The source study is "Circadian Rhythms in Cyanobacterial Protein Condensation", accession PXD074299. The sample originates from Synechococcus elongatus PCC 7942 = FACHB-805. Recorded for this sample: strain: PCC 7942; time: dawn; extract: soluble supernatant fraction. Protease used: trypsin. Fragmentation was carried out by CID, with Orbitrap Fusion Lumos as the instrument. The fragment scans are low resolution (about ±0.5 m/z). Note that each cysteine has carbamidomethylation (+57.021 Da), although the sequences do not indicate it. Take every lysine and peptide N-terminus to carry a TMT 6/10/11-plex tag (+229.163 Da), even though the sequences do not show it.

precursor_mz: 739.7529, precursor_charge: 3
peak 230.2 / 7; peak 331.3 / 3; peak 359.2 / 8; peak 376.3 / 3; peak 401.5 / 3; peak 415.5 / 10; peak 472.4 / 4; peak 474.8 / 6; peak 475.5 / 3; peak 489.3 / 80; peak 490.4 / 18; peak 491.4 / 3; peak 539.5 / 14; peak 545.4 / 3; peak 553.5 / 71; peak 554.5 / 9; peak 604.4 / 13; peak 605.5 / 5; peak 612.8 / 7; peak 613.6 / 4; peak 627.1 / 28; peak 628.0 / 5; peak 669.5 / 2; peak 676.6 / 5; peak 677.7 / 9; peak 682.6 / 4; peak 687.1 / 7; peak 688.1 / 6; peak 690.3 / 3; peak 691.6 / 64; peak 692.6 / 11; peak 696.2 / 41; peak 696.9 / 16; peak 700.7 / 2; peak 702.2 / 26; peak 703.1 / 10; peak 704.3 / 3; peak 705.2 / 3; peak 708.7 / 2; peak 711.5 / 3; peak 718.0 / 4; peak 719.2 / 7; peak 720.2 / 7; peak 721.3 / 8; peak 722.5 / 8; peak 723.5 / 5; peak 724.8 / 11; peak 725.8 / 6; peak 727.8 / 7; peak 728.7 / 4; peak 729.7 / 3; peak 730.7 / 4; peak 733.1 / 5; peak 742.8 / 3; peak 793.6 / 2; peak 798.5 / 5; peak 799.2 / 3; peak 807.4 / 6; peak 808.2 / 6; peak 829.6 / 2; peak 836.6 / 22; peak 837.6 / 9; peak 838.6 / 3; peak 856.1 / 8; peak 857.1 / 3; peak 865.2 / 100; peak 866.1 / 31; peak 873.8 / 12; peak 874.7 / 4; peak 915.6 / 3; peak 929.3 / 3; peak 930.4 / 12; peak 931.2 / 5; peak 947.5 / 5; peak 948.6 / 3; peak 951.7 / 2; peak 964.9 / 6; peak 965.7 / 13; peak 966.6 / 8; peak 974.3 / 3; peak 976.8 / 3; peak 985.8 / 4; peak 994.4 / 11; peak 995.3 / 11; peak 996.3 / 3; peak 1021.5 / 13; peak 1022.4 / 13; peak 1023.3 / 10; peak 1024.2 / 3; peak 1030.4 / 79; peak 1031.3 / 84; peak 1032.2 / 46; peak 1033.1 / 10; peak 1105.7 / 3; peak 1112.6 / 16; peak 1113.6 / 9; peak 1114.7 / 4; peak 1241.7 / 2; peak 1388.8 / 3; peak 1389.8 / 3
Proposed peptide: EIKFEFETMDKL [99%]
Mods: only the fixed ones | Monoisotopic mass: 2216.2371 Da | Precursor mass error: -0.1 ppm | Explained intensity: 46% | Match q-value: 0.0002 | Taxon: Synechococcus elongatus | Observed mass: 2216.237 Da
Assignments:
m/z 331.3: a1
m/z 359.2: b1
m/z 415.5: b3²⁺
m/z 489.3: y2
m/z 490.4: y2 iso1
m/z 553.5: b5²⁺
m/z 604.4: y3
m/z 605.5: y3 iso1
m/z 627.1: b6²⁺
m/z 691.6: b7²⁺
m/z 696.2: b11³⁺
m/z 829.6: b3
m/z 836.6: y5
m/z 837.6: y5 iso1
m/z 856.1: b10-H2O²⁺
m/z 865.2: b10²⁺
m/z 873.8: y10²⁺
m/z 930.4: y11²⁺
m/z 965.7: y6
m/z 966.6: y6 iso1
m/z 976.8: b4
m/z 1105.7: b5
m/z 1112.6: y7
m/z 1113.6: y7 iso1
m/z 1241.7: y8
m/z 1388.8: y9
m/z 1389.8: y9 iso1